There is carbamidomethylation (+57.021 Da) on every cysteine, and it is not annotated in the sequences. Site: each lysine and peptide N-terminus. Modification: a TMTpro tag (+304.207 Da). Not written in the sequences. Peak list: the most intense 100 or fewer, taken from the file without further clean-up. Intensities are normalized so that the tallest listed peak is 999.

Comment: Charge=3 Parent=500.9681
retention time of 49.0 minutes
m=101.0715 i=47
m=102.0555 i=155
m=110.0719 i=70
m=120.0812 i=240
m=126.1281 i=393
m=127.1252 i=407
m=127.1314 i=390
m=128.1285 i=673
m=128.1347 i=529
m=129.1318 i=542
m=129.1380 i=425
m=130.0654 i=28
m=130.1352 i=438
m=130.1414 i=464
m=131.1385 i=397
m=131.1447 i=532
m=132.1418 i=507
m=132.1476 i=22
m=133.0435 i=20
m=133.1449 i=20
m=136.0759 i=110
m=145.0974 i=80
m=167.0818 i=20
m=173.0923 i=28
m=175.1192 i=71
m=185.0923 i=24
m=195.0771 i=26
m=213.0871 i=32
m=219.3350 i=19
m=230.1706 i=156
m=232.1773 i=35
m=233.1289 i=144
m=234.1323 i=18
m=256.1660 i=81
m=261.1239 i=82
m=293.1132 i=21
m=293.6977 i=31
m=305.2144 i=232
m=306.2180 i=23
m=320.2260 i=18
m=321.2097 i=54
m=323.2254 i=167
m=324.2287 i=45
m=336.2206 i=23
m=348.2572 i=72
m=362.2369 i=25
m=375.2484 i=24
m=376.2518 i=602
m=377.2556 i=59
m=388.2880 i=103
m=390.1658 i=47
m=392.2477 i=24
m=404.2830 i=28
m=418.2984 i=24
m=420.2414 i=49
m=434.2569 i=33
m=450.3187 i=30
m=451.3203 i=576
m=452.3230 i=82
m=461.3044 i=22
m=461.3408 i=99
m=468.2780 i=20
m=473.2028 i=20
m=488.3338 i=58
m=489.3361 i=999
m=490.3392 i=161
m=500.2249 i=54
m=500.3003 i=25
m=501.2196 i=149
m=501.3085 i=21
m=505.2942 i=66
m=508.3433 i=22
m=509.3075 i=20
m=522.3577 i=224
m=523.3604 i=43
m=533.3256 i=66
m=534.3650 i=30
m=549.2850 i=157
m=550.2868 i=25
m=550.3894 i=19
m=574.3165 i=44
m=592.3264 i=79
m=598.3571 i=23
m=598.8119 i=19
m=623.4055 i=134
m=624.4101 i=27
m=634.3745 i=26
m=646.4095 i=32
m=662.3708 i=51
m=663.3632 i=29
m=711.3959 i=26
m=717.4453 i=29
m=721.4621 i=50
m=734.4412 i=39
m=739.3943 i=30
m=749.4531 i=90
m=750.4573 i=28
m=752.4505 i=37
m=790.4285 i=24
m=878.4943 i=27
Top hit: AIPYETAK - 99%
Molecular formula: C57[13C]14H115N11[15N]4O19 | Monoisotopic mass: 1499.8845 Da | Matched intensity: 79% | Bond coverage: 6 of 7 | Precursor neutral mass: 1499.882 Da | Order taken from the database: P3-Y4
Fragment assignments: y1 (451.3203); y2 (522.3577); y3 (623.4055); y4 (752.4505); b1 (376.2518); b2 (489.3361); b4 (749.4531); b5 (878.4943); y4-H2O (734.4412); a1 (348.2572); a2 (461.3408); a4 (721.4621); internal TA-CO (145.0974); internal TA (173.0923); internal PY-CO (233.1289); internal PY (261.1239); internal YE (293.1132); internal PYE (390.1658); imm(E) (102.0555); imm(Y) (136.0759); intact tag (305.2144); reporter (126.1281); reporter (127.1252); reporter (127.1314); reporter (128.1285); reporter (128.1347); reporter (129.1318); reporter (129.1380); reporter (130.1352); reporter (130.1414); reporter (131.1385); reporter (131.1447); reporter (132.1418); reporter (132.1476); reporter (133.1449); internal PY-CO M+1 (234.1323); intact tag M+1 (306.2180); b1 M+1 (377.2556); y1 M+1 (452.3230); b2 M+1 (490.3392); y2 M+1 (523.3604); y3 M+1 (624.4101); b4 M+1 (750.4573)

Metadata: Origin (species): Arabidopsis thaliana. Cleaved with trypsin. The instrument was Q Exactive HF, and the fragmentation method was HCD.